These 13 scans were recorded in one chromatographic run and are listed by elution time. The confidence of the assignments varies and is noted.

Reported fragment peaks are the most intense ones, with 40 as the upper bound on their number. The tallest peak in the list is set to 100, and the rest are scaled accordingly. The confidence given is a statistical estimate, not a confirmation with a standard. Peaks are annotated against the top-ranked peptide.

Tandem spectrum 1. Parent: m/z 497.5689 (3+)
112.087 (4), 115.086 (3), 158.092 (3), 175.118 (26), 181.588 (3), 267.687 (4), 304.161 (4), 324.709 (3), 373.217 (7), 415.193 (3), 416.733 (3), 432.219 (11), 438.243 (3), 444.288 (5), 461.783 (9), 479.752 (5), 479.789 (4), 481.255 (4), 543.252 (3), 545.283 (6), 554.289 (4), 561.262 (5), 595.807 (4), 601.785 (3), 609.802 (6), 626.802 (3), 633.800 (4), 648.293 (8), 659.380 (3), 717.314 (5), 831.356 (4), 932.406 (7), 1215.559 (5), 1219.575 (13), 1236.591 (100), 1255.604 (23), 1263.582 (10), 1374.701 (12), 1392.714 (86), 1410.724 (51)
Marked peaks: {"112.09": "immonium R-NH3", "158.09": "y1-NH3", "175.12": "y1", "304.16": "y2", "373.22": "b4-H3PO4^2+", "415.19": "y3-NH3", "416.73": "b5-H3PO4^2+", "432.22": "y3", "481.26": "b6-H3PO4^2+", "543.25": "y4-H2O", "545.28": "b7-H3PO4^2+", "561.26": "y4", "609.80": "b8-H3PO4^2+", "648.29": "y5", "659.38": "b3-NH3", "717.31": "y6-H3PO4", "831.36": "y7-H3PO4", "932.41": "y8-H3PO4"}
Candidates, best first:
1. (tmtpro)-RTNS(ph)SEQER (confidence 98%)

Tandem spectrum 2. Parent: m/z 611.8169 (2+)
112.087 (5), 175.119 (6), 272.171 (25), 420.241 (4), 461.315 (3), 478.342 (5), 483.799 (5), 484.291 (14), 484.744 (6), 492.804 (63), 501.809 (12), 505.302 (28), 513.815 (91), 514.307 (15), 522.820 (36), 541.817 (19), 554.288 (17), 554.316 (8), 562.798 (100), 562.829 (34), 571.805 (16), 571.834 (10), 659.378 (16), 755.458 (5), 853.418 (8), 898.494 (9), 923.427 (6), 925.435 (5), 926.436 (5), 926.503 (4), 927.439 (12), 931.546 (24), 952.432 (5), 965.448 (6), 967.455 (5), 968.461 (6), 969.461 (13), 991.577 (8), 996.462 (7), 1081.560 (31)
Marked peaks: {"112.09": "immonium R-NH3", "175.12": "y1", "272.17": "y2", "420.24": "b1", "562.83": "p-H3PO4^2+", "659.38": "b3-H3PO4"}
Candidates, best first:
1. (tmtpro)-DRT(ph)PPPR (confidence 90%)

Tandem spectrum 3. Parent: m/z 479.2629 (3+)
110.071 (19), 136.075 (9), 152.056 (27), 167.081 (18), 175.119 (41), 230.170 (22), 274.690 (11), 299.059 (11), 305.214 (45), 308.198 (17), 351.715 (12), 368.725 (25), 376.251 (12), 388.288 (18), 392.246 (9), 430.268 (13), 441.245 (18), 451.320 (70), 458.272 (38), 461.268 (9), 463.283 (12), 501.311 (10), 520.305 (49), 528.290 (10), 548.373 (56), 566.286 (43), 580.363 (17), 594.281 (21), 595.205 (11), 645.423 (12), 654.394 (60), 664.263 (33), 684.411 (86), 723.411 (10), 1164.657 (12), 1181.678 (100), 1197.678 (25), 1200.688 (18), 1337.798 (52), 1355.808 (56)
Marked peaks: {"175.12": "y1", "305.21": "cleaved tag", "308.20": "b3^2+", "441.25": "y4-NH3", "458.27": "y4", "501.31": "b2-NH3", "654.39": "y6", "684.41": "b4-H3PO4", "723.41": "y7-H3PO4"}
Candidates, best first:
1. (tmtpro)-RGPS(ph)PVPSVR (confidence 90%)

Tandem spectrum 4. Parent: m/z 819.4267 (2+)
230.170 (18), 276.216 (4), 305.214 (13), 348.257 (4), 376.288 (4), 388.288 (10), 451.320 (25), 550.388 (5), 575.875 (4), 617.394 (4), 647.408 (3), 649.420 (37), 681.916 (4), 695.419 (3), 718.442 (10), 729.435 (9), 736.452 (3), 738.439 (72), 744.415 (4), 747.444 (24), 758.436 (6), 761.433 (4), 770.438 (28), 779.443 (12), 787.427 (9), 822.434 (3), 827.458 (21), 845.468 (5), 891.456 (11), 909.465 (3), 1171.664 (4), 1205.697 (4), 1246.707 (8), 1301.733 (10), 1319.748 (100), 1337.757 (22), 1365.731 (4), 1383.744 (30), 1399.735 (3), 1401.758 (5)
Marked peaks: {"305.21": "cleaved tag", "451.32": "y1", "575.88": "y5-H3PO4^2+", "649.42": "y3", "718.44": "y4-H3PO4", "758.44": "b4-CH4SO", "770.44": "p-H3PO4^2+", "787.43": "p-CH4SO^2+", "822.43": "b4", "891.46": "b5-H3PO4"}
Candidates, best first:
1. (ac)-AEM(ox)K(tmtpro)S(ph)PTK(tmtpro) (confidence 98%)

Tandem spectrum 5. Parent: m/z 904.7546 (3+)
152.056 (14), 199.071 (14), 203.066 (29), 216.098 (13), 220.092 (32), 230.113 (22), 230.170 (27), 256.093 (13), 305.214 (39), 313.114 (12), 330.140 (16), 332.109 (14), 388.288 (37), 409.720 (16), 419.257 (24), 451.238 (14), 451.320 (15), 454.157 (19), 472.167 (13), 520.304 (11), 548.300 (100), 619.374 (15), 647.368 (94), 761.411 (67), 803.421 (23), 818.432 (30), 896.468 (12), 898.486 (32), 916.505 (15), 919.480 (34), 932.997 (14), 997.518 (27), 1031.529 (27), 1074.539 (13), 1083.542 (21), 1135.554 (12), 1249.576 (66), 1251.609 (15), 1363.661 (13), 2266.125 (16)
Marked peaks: {"203.07": "y2-NH3", "216.10": "internal-QS", "220.09": "y2", "230.11": "internal-TQ", "305.21": "cleaved tag", "330.14": "y3-H2O", "332.11": "internal-SED", "419.26": "b1", "520.30": "a2", "548.30": "b2", "619.37": "a3", "647.37": "b3", "761.41": "b4", "818.43": "b5", "898.49": "b11^2+", "919.48": "b6", "933.00": "b12-H3PO4^2+", "997.52": "b13-H3PO4^2+", "1083.54": "b15-H3PO4^2+", "1135.55": "b8", "1251.61": "y9-H3PO4", "1363.66": "b10"}
Candidates, best first:
1. (tmtpro)-NEVNGTSEDIK(tmtpro)S(ph)EGDTQSN (confidence 98%)

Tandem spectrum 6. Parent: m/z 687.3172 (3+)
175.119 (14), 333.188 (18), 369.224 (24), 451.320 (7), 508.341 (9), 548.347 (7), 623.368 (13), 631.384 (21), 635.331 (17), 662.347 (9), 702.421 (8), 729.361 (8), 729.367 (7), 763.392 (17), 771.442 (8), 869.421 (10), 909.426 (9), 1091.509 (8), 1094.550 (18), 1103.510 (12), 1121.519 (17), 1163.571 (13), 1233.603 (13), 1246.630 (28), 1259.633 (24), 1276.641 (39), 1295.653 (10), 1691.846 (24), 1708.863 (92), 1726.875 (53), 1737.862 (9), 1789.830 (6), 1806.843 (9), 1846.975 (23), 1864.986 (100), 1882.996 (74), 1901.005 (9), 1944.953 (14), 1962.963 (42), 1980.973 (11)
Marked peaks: {"175.12": "y1", "333.19": "y3", "548.35": "b2", "631.38": "b3-H3PO4", "662.35": "y6", "702.42": "b4-H3PO4", "729.36": "b3", "763.39": "y7", "869.42": "b5-H3PO4", "1233.60": "y13-H3PO4"}
Candidates, best first:
1. (tmtpro)-SRT(ph)AS(ph)GSSVTSLEGTR (confidence 45%)
2. (tmtpro)-SRT(ph)ASGSS(ph)VTSLEGTR (confidence 15%)
3. (tmtpro)-SRT(ph)ASGS(ph)SVTSLEGTR (confidence 15%)

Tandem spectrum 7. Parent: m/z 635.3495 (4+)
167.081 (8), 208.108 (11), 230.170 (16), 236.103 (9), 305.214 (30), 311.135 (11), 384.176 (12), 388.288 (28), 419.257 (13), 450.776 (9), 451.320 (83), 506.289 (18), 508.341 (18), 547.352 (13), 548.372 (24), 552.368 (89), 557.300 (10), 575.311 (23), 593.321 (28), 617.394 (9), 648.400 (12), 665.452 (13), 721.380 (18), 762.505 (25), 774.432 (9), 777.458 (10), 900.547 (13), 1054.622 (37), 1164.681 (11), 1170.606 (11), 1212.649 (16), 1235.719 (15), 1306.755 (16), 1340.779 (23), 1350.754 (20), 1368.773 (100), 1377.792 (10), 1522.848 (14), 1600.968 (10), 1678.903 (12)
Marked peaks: {"305.21": "cleaved tag", "419.26": "b1", "451.32": "y1", "506.29": "b2", "547.35": "internal-GGK(tmtpro)", "552.37": "y2", "575.31": "b3-H2O", "593.32": "b3", "648.40": "internal-TGGK(tmtpro)", "665.45": "y3", "721.38": "b4", "762.51": "y4", "1170.61": "y8", "1340.78": "a8", "1350.75": "b8-H2O", "1368.77": "b8", "1522.85": "b10", "1678.90": "b12-H3PO4"}
Candidates, best first:
1. (tmtpro)-NSSQTGGK(tmtpro)PGSS(ph)PITK(tmtpro) (confidence 80%)
2. (tmtpro)-NSSQTGGK(tmtpro)PGS(ph)SPITK(tmtpro) (confidence 20%)

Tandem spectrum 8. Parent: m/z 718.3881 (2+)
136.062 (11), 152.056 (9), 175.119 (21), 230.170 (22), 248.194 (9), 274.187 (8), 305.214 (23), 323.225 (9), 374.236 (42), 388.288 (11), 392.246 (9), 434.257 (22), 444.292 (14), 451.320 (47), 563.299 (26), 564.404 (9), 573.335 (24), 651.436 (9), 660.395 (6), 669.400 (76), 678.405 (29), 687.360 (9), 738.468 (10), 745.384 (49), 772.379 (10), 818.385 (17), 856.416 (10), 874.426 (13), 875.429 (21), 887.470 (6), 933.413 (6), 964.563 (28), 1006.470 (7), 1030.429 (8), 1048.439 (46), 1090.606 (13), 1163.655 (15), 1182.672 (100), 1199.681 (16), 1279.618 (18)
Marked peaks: {"305.21": "cleaved tag", "434.26": "y5^2+", "451.32": "y1", "564.40": "y2", "651.44": "y3", "669.40": "p-H3PO4^2+", "687.36": "b4-H3PO4", "738.47": "y4", "964.56": "y6"}
Candidates, best first:
1. (tmtpro)-S(ph)PESSLK(tmtpro) (confidence 60%)
2. (tmtpro)-S(ph)PESSIK(tmtpro) (confidence 35%)

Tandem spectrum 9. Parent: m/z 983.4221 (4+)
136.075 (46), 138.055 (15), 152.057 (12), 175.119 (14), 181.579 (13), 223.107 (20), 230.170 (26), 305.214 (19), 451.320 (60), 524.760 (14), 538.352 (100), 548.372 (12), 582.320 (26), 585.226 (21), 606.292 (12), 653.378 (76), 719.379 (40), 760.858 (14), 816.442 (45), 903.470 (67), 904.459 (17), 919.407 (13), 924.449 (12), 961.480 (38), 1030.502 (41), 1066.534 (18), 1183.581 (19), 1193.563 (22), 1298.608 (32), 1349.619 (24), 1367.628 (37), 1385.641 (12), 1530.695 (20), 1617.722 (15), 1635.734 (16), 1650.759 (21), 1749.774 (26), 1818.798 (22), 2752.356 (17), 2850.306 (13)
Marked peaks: {"136.08": "immonium Y", "305.21": "cleaved tag", "451.32": "y1", "524.76": "b8^2+", "538.35": "y2", "582.32": "b3", "606.29": "b9^2+", "653.38": "y3", "719.38": "b4", "816.44": "y4", "903.47": "y5", "904.46": "b6", "961.48": "b7", "1030.50": "b8-H2O", "1066.53": "y6", "1193.56": "b9-H2O", "1298.61": "b10", "1367.63": "b11-H2O", "1385.64": "b11", "1530.70": "b12-H2O", "1617.72": "b13-H2O", "1635.73": "b13", "1650.76": "y14", "1749.77": "b14", "1818.80": "b15-H2O"}
Candidates, best first:
1. (tmtpro)-GYGHGQGSYSSYSNSYNS(ph)PGGGGGSDYSYDSK(tmtpro) (confidence 70%)
2. (tmtpro)-GYGHGQGSYSSYSNS(ph)YNSPGGGGGSDYSYDSK(tmtpro) (confidence 20%)

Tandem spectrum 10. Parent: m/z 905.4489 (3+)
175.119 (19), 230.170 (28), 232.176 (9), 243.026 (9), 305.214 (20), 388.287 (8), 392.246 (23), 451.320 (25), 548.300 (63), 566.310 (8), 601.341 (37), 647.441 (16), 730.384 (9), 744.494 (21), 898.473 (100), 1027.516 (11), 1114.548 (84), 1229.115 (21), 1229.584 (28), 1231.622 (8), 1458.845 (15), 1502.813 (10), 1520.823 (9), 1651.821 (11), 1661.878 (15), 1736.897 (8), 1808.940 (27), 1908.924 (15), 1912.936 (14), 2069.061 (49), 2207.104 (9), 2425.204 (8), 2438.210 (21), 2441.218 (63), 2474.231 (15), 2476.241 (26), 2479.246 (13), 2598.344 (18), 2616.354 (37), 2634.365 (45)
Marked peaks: {"175.12": "y1", "305.21": "cleaved tag", "392.25": "b1", "548.30": "b3-H3PO4", "601.34": "y6", "730.38": "y7", "898.47": "y9", "1027.52": "y10", "1114.55": "y11", "1229.58": "y12", "1502.81": "b8-H3PO4", "1661.88": "y13", "1808.94": "y14", "2069.06": "y16"}
Candidates, best first:
1. (tmtpro)-SSS(ph)PYFK(tmtpro)DSEPAEAGGIQR (confidence 85%)
2. (tmtpro)-SS(ph)SPYFK(tmtpro)DSEPAEAGGIQR (confidence 10%)

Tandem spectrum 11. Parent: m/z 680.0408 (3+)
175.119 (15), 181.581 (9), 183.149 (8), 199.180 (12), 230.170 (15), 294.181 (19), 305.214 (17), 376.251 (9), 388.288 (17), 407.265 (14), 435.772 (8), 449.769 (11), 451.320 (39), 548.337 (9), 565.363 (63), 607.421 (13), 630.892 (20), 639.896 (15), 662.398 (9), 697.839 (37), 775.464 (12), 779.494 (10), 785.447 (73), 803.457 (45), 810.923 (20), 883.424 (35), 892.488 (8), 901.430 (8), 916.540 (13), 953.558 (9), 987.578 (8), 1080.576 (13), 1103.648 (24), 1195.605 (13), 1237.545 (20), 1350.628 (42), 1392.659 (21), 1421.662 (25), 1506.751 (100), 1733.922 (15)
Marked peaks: {"305.21": "cleaved tag", "376.25": "b1", "451.32": "y1", "548.34": "y2-NH3", "565.36": "y2", "779.49": "y4", "803.46": "b6-H3PO4", "883.42": "b6-H2O", "901.43": "b6", "916.54": "b7-H3PO4", "953.56": "y6", "987.58": "b8-H3PO4"}
Candidates, best first:
1. (tmtpro)-AIS(ph)TGSLASSTINK(tmtpro) (confidence 65%)
2. (tmtpro)-AIST(ph)GSLASSTINK(tmtpro) (confidence 30%)

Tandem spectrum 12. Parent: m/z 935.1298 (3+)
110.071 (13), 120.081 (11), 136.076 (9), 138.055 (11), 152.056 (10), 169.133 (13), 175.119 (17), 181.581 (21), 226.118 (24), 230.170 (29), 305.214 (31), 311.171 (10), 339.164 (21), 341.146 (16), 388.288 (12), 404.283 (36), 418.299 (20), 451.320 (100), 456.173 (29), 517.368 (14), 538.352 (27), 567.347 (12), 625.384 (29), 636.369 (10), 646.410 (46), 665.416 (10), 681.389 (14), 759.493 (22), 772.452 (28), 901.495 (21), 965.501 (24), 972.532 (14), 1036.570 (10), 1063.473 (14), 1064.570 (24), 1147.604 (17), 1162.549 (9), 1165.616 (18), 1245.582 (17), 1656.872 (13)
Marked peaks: {"120.08": "immonium F", "136.08": "immonium Y", "226.12": "internal-PQ", "305.21": "cleaved tag", "341.15": "internal-PQD", "404.28": "b1", "451.32": "y1", "456.17": "internal-PQDD", "538.35": "y2", "567.35": "b2", "625.38": "y3", "681.39": "b3", "772.45": "y4", "901.50": "y5", "965.50": "b7-H3PO4", "972.53": "y6", "1063.47": "b7", "1064.57": "b8-H3PO4", "1162.55": "b8", "1165.62": "b9-H3PO4", "1245.58": "b9-H2O"}
Candidates, best first:
1. (tmtpro)-VYNSS(ph)GAVTPQDDLAEFSSK(tmtpro) (confidence 50%)
2. (tmtpro)-VYNS(ph)SGAVTPQDDLAEFSSK(tmtpro) (confidence 45%)

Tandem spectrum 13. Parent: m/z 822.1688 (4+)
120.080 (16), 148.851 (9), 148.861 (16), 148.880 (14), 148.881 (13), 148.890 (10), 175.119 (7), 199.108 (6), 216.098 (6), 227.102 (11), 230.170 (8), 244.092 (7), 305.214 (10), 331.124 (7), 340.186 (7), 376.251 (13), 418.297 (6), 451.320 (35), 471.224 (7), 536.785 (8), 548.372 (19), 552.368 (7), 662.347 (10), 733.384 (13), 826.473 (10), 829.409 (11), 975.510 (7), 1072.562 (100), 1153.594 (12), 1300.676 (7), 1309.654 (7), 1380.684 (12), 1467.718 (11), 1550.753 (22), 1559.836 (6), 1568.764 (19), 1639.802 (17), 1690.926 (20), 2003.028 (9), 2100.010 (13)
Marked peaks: {"175.12": "y1", "199.11": "internal-PE-CO", "216.10": "internal-SQ", "227.10": "internal-PE", "244.09": "internal-QD", "305.21": "cleaved tag", "331.12": "internal-SQD", "340.19": "internal-IPE", "471.22": "b5^2+", "536.79": "y10^2+", "662.35": "y6", "733.38": "y7", "829.41": "b13^2+", "975.51": "y9", "1072.56": "y10", "1153.59": "b7", "1300.68": "y12", "1309.65": "b9-H2O", "1380.68": "b10-H2O", "1467.72": "b11-H2O", "1559.84": "b13-H3PO4", "1568.76": "b12-H2O", "1639.80": "b13-H2O", "2003.03": "b17-H3PO4"}
Candidates, best first:
1. (tmtpro)-TRS(ph)PDVISSASTALSQDIPEIASEALSR (confidence 85%)
2. (tmtpro)-T(ph)RSPDVISSASTALSQDIPEIASEALSR (confidence 5%)

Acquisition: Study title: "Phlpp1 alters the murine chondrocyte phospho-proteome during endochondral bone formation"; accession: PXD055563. Sample source (organism): Mus musculus. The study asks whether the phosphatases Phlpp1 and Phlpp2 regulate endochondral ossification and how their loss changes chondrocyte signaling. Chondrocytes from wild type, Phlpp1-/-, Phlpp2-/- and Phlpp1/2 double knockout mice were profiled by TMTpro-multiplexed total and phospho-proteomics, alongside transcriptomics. Sample details: material: chondrocytes; extract: phosphopeptide enriched (Fe-NTA); fraction: 05. The protein sample was treated with trypsin for digestion. Mass spectrometer: Orbitrap Fusion Lumos.